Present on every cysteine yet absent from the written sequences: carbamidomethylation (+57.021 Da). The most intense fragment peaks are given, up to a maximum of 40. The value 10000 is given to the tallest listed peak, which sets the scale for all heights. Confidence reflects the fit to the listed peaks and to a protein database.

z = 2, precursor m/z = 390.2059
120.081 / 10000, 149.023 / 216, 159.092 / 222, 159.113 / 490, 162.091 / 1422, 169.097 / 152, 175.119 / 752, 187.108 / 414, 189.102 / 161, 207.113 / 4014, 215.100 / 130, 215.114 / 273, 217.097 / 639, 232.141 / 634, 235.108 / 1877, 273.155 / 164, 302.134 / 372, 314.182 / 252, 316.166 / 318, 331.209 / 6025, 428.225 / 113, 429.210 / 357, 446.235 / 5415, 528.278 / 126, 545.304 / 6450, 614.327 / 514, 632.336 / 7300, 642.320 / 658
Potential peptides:
1. FSVDVGR - 0.99
Elemental formula: C34H54N10O11
Mass error: -0.1 ppm
Backbone bonds with an ion: 6 of 6
From protein: Melanoma-associated antigen E2 (MAGEE2, Q8TD90)
Organism: Homo sapiens
Neutral mass: 778.397 Da
Order not shown by the fragments: none
Labelled peaks: 120.081 -> imm(F); 159.113 -> internal-SV-CO; 169.097 -> internal-SV-H2O; 175.119 -> y1; 187.108 -> internal-SV; 207.113 -> a2; 215.114 -> y2-NH3; 217.097 -> b2-H2O; 232.141 -> y2; 235.108 -> b2; 273.155 -> y5²⁺; 302.134 -> internal-SVD; 314.182 -> y3-NH3; 316.166 -> b3-H2O; 331.209 -> y3; 428.225 -> y4-H2O; 429.210 -> y4-NH3; 446.235 -> y4; 528.278 -> y5-NH3; 545.304 -> y5; 614.327 -> y6-H2O; 632.336 -> y6

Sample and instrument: The sample was prepared from Homo sapiens. The digestion used trypsin. Spectra were acquired by HCD fragmentation.